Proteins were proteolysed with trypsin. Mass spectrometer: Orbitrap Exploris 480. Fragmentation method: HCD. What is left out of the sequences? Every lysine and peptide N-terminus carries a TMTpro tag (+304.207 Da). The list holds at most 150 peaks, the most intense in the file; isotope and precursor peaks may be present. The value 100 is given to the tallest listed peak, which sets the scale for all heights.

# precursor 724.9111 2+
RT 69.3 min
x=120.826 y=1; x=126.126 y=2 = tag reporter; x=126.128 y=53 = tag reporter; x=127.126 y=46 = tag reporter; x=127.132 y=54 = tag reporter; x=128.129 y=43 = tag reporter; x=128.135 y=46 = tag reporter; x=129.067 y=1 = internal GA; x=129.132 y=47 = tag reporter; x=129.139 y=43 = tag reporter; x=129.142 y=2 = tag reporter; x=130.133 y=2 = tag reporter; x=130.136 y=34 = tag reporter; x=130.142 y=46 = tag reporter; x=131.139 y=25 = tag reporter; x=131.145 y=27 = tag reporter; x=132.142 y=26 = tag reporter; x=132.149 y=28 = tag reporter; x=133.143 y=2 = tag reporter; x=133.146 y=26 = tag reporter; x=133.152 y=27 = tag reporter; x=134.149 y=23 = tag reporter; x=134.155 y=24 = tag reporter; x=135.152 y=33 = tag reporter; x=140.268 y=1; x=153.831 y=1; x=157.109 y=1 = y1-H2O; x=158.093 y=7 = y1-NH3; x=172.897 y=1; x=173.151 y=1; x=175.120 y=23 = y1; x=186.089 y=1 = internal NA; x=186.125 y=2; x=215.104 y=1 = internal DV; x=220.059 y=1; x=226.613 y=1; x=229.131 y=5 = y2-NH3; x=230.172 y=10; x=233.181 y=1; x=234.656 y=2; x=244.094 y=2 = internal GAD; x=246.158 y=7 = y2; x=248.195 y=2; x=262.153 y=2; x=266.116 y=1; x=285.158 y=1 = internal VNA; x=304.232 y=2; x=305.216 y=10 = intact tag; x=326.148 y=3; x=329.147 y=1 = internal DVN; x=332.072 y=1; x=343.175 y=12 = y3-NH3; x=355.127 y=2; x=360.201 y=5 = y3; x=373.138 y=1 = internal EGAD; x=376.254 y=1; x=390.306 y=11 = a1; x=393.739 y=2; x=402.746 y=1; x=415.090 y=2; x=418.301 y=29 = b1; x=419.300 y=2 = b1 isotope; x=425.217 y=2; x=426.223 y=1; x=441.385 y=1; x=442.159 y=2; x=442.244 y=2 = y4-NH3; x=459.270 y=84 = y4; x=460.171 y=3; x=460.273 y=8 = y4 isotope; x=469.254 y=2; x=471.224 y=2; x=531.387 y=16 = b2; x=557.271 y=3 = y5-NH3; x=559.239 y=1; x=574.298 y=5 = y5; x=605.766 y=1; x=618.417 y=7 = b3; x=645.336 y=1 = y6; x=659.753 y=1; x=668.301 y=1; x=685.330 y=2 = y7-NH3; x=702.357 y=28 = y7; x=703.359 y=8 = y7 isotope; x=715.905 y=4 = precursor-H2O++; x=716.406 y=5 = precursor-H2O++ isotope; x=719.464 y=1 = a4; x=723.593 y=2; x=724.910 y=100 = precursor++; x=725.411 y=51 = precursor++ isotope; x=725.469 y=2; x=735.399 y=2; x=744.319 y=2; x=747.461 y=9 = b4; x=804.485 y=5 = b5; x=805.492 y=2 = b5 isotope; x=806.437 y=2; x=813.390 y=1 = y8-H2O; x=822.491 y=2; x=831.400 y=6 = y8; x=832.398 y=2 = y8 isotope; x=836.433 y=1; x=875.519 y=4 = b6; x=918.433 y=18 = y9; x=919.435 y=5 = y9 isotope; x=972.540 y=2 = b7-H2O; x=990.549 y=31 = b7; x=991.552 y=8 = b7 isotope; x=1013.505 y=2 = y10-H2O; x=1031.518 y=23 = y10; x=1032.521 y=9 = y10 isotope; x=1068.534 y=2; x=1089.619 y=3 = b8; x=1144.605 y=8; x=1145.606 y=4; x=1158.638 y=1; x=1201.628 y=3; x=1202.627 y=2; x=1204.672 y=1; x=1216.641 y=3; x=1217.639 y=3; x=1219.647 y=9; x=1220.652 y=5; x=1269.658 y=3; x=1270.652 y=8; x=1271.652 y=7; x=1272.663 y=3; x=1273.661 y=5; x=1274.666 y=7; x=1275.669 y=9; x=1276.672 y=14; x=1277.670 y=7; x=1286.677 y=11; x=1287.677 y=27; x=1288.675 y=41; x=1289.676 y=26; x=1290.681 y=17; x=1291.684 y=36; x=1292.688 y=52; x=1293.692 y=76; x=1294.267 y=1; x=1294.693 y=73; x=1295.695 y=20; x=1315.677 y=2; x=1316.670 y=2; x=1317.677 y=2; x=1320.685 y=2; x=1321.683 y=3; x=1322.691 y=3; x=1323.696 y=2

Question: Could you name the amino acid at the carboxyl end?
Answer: That is arginine (R).

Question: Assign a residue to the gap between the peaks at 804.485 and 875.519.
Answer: Difference 71.034, in line with alanine (A) (residue mass 71.037).

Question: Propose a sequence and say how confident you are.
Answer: LLSEGADVNAR (confidence 0.99)

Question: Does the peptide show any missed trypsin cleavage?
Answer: Missed sites: 0.

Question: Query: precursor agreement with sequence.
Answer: The calculated m/z comes out at 724.9050, for an error of +8.3 ppm.

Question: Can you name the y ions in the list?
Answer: y1, y2, y3, y4, y5, y6, y7, y8, y9 and y10.